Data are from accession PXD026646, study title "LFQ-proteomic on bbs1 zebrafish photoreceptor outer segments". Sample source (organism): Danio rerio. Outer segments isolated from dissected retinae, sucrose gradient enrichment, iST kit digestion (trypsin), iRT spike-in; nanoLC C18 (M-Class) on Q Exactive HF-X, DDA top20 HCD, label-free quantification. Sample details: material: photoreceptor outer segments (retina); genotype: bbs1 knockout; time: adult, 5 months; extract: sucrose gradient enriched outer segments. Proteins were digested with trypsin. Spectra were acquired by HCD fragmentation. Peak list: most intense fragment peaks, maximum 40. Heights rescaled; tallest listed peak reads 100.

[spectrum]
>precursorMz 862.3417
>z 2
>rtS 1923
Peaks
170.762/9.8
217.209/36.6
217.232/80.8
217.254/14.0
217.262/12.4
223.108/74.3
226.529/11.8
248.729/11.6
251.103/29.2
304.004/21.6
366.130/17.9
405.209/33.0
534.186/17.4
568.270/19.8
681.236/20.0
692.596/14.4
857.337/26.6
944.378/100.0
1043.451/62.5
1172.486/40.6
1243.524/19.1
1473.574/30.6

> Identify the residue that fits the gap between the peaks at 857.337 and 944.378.
Gap: 87.041 | Match: serine (S) | Residue mass: 87.032

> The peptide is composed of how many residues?
Length: 15 residues.

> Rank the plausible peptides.
SYDDAEVSC[+57.0215]EYGSNK (prob. 0.99)

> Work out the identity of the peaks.
a2 (223.108), b2 (251.103), b3 (366.130), y4 (405.209), b5-H2O (534.186), y5 (568.270), b6 (681.236), y7 (857.337), y8 (944.378), y9 (1043.451), y10 (1172.486), y11 (1243.524), y13 (1473.574)

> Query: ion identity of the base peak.
It is y8 at m/z 944.378: the last 8 residues (SCEYGSNK), charge 1+.